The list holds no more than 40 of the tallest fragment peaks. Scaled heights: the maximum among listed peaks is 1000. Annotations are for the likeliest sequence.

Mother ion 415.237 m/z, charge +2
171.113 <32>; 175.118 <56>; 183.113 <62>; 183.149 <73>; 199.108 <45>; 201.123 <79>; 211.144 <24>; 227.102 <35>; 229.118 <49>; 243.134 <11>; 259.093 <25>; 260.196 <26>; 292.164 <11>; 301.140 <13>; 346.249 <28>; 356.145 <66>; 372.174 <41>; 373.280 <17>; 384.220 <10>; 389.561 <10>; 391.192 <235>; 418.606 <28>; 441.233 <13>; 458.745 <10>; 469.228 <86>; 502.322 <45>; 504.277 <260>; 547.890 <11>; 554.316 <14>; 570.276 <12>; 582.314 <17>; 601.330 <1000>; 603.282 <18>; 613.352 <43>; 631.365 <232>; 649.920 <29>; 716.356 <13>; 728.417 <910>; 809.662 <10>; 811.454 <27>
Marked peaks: no ion series assigned
Peptide call: unassigned

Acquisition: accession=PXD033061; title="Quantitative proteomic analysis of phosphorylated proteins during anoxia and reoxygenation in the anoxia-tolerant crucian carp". The biological material was derived from Carassius carassius. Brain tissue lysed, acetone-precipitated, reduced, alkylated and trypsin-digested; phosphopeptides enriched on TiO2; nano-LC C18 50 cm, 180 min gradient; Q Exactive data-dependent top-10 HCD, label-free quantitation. Sample details: material: brain; extract: phosphopeptides (TiO2 enrichment). Enzymatic digestion was performed using trypsin. The instrument was Q Exactive.